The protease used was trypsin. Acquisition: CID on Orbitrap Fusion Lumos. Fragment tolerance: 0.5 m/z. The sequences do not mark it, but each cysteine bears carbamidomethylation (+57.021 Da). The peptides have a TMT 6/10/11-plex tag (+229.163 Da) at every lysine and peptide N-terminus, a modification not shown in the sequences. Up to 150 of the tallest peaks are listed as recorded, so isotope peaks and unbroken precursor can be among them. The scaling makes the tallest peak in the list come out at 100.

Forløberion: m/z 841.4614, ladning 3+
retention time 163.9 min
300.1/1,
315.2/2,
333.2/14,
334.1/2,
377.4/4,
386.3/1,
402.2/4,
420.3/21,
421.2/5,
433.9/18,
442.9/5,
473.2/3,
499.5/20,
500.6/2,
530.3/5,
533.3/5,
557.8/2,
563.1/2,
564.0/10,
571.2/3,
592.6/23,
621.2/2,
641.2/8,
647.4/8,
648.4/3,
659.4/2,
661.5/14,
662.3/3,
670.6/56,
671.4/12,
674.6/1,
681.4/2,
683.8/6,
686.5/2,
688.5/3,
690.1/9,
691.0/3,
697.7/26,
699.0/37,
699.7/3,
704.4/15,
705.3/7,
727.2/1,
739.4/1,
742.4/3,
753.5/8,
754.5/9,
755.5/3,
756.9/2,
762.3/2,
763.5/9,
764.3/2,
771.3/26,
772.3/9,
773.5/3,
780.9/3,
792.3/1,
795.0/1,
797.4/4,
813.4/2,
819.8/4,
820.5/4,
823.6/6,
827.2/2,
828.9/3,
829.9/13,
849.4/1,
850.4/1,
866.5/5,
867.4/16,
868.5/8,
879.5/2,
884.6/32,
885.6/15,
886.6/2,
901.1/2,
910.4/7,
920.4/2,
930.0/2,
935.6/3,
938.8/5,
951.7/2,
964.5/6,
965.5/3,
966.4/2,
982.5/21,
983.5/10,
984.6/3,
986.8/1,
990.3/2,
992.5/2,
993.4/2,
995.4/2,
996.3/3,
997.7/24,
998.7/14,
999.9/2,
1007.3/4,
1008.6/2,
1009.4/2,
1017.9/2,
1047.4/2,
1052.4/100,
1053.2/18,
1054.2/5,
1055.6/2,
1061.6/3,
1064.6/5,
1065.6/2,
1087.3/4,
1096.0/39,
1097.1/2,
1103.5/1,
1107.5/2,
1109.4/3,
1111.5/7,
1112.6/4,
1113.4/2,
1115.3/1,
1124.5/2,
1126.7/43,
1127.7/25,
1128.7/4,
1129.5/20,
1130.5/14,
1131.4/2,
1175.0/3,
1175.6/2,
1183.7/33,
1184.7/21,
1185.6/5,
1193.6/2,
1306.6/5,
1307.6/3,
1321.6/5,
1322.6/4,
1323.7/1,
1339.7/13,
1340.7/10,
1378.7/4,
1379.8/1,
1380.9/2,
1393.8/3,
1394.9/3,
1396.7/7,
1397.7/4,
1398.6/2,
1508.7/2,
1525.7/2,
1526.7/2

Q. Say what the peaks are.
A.
- 333.2: y3
- 420.3: y4
- 533.3: y5
- 647.4: y6
- 704.4: y7
- 867.4: y8
- 982.5: y9
- 1129.5: y10
- 1339.7: y12
- 670.6: y12++
- 1396.7: y13
- 699.0: y13++
- 1525.7: y14
- 763.5: y14++
- 884.6: b6
- 997.7: b7
- 499.5: b7++
- 1126.7: b8
- 564.0: b8++
- 1183.7: b9
- 592.6: b9++
- 1393.8: b11
- 697.7: b11++
- 771.3: b12++
- 1052.4: b17++
- 1096.0: b18++
- 402.2: y4-H2O
- 964.5: y9-H2O
- 1111.5: y10-H2O
- 1321.6: y12-H2O
- 661.5: y12-H2O++
- 1378.7: y13-H2O
- 753.5: b5-H2O
- 421.2: y4 M+1
- 648.4: y6 M+1
- 705.3: y7 M+1
- 868.5: y8 M+1
- 885.6: b6 M+1
- 983.5: y9 M+1
- 998.7: b7 M+1
- 1112.6: y10-H2O M+1
- 1127.7: b8 M+1
- 1130.5: y10 M+1
- 1184.7: b9 M+1
- 1340.7: y12 M+1
- 1379.8: y13-H2O M+1
- 1394.9: b11 M+1
- 1397.7: y13 M+1
- 1526.7: y14 M+1

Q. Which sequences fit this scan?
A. IDIVTLLEGPIFDYGNISGTR (confidence 99%)